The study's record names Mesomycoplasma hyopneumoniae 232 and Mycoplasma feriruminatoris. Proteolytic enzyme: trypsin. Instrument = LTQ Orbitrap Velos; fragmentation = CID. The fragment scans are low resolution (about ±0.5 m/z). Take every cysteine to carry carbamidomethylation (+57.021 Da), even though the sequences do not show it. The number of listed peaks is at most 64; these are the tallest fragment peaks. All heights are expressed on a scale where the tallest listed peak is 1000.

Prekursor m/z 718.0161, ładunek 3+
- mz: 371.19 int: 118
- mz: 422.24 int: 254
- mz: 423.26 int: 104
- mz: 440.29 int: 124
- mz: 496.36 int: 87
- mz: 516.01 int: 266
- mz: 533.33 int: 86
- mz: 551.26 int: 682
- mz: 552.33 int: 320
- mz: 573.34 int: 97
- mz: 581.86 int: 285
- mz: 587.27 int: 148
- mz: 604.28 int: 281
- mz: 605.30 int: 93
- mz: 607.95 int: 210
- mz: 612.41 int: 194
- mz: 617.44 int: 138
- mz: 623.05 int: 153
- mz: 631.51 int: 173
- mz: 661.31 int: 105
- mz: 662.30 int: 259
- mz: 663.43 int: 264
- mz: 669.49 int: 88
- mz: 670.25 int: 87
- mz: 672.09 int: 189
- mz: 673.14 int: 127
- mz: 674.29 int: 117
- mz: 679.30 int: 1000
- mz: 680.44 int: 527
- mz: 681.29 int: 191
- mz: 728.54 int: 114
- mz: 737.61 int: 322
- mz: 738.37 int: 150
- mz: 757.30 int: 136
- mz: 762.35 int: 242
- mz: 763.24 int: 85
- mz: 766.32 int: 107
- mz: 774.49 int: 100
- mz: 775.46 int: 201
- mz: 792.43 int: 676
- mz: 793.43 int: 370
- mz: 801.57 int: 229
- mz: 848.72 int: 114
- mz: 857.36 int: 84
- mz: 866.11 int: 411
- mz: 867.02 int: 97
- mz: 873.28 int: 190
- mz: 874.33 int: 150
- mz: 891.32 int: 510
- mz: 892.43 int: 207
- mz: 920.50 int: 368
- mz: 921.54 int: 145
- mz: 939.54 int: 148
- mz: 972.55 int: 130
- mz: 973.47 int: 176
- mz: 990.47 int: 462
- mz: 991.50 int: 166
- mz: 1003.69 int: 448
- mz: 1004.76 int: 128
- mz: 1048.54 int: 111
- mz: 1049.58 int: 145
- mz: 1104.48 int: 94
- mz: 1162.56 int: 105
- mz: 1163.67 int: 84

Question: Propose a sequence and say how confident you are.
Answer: QNVDFSAEVNQQIQEFQK
Probability correct: 99%

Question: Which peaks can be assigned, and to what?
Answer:
679.30 → y5
551.26 → y4
792.43 → y6
680.44 → y5 M+1
891.32 → b8
990.47 → b9
1003.69 → b17 2+
866.11 → b15 2+
793.43 → y6 M+1
920.50 → y7
737.61 → b13 2+
552.33 → y4 M+1
581.86 → y9 2+
604.28 → b5
662.30 → y5-NH3
422.24 → y3
762.35 → b7
801.57 → b14 2+
607.95 → b11-H2O 2+
892.43 → b8 M+1
631.51 → y10 2+
991.50 → b9 M+1
939.54 → b16 2+
587.27 → b5-NH3
921.54 → y7 M+1
848.72 → y14 2+
728.54 → b13-H2O 2+
1048.54 → y8
1162.56 → y9
661.31 → y5-H2O
1104.48 → b10
605.30 → b5 M+1
763.24 → b7 M+1
1163.67 → y9 M+1